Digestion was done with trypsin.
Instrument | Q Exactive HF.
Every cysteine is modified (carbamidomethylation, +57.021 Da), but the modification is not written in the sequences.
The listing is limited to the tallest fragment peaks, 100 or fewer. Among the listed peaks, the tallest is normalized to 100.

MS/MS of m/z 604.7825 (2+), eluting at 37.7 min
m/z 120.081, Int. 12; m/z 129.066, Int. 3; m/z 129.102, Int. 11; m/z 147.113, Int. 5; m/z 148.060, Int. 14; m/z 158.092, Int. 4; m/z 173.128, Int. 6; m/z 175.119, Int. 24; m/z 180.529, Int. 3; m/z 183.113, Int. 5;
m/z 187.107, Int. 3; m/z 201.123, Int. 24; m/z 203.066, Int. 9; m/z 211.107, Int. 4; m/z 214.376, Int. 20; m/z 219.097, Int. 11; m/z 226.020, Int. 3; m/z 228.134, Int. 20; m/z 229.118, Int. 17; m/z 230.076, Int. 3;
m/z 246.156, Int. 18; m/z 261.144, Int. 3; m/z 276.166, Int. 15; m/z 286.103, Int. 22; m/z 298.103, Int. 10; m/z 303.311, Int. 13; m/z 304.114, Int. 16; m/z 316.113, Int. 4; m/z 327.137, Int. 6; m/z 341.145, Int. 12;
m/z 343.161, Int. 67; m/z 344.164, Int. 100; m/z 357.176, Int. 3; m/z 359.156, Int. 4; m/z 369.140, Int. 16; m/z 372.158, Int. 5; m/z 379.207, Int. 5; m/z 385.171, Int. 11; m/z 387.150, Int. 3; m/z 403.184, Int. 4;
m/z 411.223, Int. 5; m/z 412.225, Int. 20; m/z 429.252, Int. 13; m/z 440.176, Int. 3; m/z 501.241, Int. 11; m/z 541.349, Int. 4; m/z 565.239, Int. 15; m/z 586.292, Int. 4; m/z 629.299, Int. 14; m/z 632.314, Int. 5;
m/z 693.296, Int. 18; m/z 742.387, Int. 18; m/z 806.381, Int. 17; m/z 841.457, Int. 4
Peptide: SDTVLQGM[Oxidation]DAR (very high, 99%)
Modifications: oxidation on M8; Theoretical neutral mass: 1207.5503 Da; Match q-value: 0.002; Residues the ladder does not order: S1-D2, G7-D9
Peaks accounted for: 175.119 = y1; 246.156 = y2; 565.239 = y5; 693.296 = y6; 806.381 = y7; 203.066 = b2; 304.114 = b3; 403.184 = b4; 158.092 = y1-NH3; 501.241 = y5-CH4SO; 629.299 = y6-CH4SO; 742.387 = y7-CH4SO; 286.103 = b3-H2O; 385.171 = b4-H2O